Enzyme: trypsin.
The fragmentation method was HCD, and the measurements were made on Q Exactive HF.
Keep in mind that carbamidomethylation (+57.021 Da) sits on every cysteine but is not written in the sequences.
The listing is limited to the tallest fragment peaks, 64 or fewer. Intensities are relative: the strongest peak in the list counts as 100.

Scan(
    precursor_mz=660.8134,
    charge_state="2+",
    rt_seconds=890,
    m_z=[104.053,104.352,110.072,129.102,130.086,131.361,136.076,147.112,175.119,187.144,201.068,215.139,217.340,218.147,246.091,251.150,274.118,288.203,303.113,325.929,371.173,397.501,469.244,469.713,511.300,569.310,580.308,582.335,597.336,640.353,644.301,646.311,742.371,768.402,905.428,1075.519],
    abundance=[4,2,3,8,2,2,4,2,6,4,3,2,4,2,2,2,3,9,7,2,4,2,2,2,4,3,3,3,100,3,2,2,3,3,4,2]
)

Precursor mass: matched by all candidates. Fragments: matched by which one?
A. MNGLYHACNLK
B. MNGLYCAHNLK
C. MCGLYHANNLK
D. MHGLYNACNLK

Chosen: B (MNGLYCAHNLK).

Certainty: high
Peak labels: 147.112 -> y1+; 511.300 -> y4+; 582.335 -> y5+; 742.371 -> y6+; 905.428 -> y7+; 1075.519 -> y9+; 246.091 -> b2+; 303.113 -> b3+; 129.102 -> y1-H2O+; 130.086 -> y1-NH3+; 104.053 -> immonium M; 110.072 -> immonium H; 136.076 -> immonium Y